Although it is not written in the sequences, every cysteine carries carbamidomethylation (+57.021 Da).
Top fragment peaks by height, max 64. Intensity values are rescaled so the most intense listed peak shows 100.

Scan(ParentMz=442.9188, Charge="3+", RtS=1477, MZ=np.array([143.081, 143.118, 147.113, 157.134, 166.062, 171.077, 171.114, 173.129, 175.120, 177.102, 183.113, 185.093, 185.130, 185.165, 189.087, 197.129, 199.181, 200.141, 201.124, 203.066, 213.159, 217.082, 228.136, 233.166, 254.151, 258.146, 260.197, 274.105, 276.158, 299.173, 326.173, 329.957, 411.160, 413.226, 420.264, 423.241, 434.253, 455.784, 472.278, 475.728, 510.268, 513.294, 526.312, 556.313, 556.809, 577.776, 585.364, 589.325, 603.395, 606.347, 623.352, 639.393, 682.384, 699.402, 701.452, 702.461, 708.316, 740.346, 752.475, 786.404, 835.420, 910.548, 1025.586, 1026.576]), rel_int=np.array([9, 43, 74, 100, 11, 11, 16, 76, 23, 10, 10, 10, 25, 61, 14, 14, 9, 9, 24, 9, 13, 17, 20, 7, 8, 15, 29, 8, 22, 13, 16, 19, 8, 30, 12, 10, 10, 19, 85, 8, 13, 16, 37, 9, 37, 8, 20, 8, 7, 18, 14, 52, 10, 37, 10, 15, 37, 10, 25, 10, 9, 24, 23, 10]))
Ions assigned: a(2) 173.129, y(5) 639.393, y(4) 526.312, y(3) 413.226, y(6) 752.475, b(2) 201.124, y(8) 910.548, y(9) 1025.586, y(1) 175.120, y(8)++ 455.784, y(9)++ 513.294, b(2)-H2O 183.113, int(TDG) 274.105
First choice: ISTDGTIILHTR - 99%
Mods: none
Elemental formula: C57H99N17O19
Monoisotopic mass: 1325.7303 Da
Precursor mass error: +3.2 ppm
Cleavages seen: 8 of 11
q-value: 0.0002
Residues whose order the peaks leave open: I1-S2, G5-T6, H10-T11

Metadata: Digestion protease: trypsin. The technique used to fragment the peptides was HCD.